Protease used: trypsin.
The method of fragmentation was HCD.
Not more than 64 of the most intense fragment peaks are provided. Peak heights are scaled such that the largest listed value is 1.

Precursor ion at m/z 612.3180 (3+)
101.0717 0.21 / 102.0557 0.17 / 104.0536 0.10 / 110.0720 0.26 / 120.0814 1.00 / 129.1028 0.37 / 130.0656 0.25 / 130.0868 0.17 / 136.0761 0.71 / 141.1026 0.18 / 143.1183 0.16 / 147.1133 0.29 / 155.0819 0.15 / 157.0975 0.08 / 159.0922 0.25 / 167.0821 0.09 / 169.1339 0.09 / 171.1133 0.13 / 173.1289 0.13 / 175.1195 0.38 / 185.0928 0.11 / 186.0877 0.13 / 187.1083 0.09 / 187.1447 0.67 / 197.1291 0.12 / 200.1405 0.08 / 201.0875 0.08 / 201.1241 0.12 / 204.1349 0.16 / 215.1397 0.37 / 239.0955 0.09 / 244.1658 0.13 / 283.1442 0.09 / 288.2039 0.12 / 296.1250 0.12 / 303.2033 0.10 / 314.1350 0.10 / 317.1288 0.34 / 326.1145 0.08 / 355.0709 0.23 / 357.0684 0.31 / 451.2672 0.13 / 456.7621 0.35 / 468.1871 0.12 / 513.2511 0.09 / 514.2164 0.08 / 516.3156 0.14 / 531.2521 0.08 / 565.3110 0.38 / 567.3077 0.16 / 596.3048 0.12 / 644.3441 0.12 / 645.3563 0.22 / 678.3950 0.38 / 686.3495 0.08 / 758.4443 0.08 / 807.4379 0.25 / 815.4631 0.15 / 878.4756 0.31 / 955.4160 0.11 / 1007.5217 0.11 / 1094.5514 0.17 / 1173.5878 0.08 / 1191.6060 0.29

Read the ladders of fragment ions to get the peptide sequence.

In neutral form, the 3+ precursor at m/z 612.3180 has a mass of 1833.932 Da.

y series, read from the C-terminus, beginning at water plus a proton (19.018):
y1 175.1195: +156.1017 = R
y2 288.2039: +113.0844 = L/I
y3 451.2672: +163.0633 = Y
y4 565.3110: +114.0438 = N
y5 678.3950: +113.0840 = L/I
y6 807.4379: +129.0429 = E
y7 878.4756: +71.0377 = A
y8 1007.5217: +129.0461 = E
y9 1094.5514: +87.0297 = S
y10 1191.6060: +97.0546 = P
From: last y ion; to: whole peptide (MH+); difference: 643.33 = residues not identified by this step

In the b series, reading runs from the N-terminus and begins at a proton (1.007):
b2 215.1397: +214.1324 = possibly L/I + T (order not shown)
b(n) 644.3441: +429.2044 = residues not identified by this step

Combined: <gap 214.1324><gap 429.2044>PSEAELNYLR. These steps give only the mass of each gap. L = Leu or Ile.

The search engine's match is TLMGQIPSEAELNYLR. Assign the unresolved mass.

214.1324 = TL (calculated 214.132)
429.2044 = MGQI (calculated 429.205)
Its calculated mass is 1833.929 Da, and the precursor gives 1833.932.

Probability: 99%
Assignments: y1 at 175.1195, y2 at 288.2039, y3 at 451.2672, y4 at 565.3110, y5 at 678.3950, y6 at 807.4379, y7 at 878.4756, y8 at 1007.5217, y9 at 1094.5514, y10 at 1191.6060, y10^2 at 596.3048, b2 at 215.1397, b6 at 644.3441, y10-H2O at 1173.5878, b2-H2O at 197.1291, b5-H2O at 513.2511, a2 at 187.1447, int(PSE-H2O) at 296.1250, int(PSE) at 314.1350, int(MGQ) at 317.1288, int(PSEAE) at 514.2164, immonium Q at 101.0717, immonium E at 102.0557, immonium M at 104.0536, immonium Y at 136.0761